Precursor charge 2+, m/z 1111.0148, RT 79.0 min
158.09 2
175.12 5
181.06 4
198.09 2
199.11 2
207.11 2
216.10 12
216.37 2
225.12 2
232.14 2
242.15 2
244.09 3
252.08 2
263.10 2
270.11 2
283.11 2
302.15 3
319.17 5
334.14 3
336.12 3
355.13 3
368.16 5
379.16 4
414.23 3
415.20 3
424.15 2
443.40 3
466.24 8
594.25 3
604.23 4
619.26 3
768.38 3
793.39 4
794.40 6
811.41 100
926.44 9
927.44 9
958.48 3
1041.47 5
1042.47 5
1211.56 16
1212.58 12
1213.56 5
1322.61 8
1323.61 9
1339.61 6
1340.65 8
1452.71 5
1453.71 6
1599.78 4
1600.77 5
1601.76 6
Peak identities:
- y1 +R, 175.12
- y2 +G, 232.14
- y3 +S, 319.17
- y4 +F, 466.24
- y7 +PTF, 811.41
- y8 +D, 926.44
- y9 +D, 1041.47
- y11 +GI, 1211.56
- y12 +Q, 1339.61
- y13 +I, 1452.71
- y14 +F, 1599.78
- b2 +SQ, 216.10
- y1-NH3, 158.09
- y3-NH3, 302.15
- y7-H2O, 793.39
- y12-NH3, 1322.61
- b2-H2O, 198.09
- b3-NH3, 270.11
- b6-H2O, 604.23
- internal PT, 199.11
- internal ADG, 244.09
- internal DGY, 336.12
- internal GYF, 368.16
- y12-NH3 13C, 1323.61
- y13 13C, 1453.71
- y14 13C, 1600.77
- y14 13C2, 1601.76
Interpretation: SQADGYFIQGIDDPTFFSGR (almost certain, 99%)
Modifications: none | Precursor mass error: +1.2 ppm | Intensity explained: 71% | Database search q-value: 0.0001 | From protein: phenylalanine--tRNA ligase (MMYC01_205597, A0A175VYR4) | Order not shown by the fragments: S1-Q2, A3-Y6, G10-I11, P14-F16

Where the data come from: Derived from Madurella mycetomatis. Sample conditions: strain: MM55; material: mycelia; treatment: iron limitation; time: 7 days; medium: iron-deplete yeast nitrogen base with glucose and glutamine, pH 6.5; extract: SDS lysate, FASP tryptic digest. The digesting enzyme was trypsin. MS instrument: Q Exactive | fragmentation: HCD.